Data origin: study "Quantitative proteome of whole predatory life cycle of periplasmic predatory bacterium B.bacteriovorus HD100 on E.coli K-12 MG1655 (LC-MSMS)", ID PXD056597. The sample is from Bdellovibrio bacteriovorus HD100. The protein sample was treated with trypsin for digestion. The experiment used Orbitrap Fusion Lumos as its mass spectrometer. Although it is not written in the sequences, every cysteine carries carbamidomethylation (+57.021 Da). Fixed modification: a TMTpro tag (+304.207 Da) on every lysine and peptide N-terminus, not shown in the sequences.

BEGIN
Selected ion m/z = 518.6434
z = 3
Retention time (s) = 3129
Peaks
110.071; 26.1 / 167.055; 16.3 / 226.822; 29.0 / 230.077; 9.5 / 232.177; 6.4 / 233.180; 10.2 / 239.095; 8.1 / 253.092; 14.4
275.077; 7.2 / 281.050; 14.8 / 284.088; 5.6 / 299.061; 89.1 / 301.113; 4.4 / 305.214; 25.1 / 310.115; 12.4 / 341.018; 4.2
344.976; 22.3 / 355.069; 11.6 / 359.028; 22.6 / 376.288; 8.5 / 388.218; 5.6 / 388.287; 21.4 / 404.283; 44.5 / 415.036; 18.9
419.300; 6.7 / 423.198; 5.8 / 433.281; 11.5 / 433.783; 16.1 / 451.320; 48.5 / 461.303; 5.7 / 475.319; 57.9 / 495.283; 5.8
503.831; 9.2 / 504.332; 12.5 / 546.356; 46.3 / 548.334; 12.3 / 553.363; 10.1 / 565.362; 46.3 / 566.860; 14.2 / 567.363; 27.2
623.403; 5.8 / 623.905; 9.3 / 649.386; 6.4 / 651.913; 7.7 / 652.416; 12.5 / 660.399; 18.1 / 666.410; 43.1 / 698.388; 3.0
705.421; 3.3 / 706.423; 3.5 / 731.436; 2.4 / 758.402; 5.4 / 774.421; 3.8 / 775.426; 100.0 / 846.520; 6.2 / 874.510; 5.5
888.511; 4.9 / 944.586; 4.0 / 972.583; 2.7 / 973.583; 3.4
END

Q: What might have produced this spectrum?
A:
* VAANDLTNK | very high

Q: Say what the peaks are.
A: {"775.426": "b5", "475.319": "b2", "451.320": "y1", "546.356": "b3", "565.362": "y2", "404.283": "b1", "666.410": "y3", "305.214": "cleaved tag", "660.399": "b4", "548.334": "y2-NH3", "230.077": "int ND", "376.288": "a1", "649.386": "y3-NH3", "758.402": "b5-NH3", "888.511": "b6", "301.113": "int AND"}